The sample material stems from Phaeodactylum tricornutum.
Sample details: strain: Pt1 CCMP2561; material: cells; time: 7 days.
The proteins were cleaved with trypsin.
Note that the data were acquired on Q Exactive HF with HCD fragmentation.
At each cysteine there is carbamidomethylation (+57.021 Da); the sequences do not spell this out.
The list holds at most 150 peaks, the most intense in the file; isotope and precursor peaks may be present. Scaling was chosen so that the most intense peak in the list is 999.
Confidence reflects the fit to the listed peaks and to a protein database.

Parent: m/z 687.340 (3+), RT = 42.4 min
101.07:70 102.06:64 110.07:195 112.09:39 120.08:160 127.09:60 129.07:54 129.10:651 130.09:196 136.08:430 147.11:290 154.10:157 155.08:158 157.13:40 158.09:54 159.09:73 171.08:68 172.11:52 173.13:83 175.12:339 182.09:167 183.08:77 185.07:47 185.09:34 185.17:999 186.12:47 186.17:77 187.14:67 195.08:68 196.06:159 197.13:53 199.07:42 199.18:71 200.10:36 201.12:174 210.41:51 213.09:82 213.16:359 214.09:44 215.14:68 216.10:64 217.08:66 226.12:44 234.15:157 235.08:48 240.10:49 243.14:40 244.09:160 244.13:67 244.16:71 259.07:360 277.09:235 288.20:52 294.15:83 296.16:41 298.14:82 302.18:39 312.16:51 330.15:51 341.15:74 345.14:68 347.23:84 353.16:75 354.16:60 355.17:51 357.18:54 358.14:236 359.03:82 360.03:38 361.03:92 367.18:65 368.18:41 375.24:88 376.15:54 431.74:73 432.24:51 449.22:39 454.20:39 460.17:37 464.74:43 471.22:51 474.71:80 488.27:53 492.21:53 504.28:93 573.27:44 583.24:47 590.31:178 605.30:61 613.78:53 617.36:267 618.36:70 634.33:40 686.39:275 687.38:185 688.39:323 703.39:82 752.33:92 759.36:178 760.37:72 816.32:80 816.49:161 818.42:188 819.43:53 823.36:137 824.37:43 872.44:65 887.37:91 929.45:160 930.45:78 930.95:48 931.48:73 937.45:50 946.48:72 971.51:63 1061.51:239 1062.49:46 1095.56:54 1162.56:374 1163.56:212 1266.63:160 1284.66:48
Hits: {"QALTENHGDYDKAIESLR": 0.90}
Modifications: none | Monoisotopic mass: 2058.9970 Da | Explained intensity: 21% | Order taken from the database: Q1-A2, L3-E5, N6-H7, D9-D11, K12-A13
Fragment matches:
mz,ion
175.12,y1
288.20,y2
375.24,y3
504.28,y4
617.36,y5
816.49,y7
605.30,y10++
1266.63,y11
759.36,y13++
200.10,b2
158.09,y1-NH3
244.13,y4-NH3++
182.09,b2-H2O
183.08,b2-NH3
296.16,b3-NH3
474.71,b9-H2O++
101.07,a1
172.11,a2
345.14,int(TEN)
102.06,immonium E
110.07,immonium H
112.09,immonium R-NH3
136.08,immonium Y
618.36,y5 isotope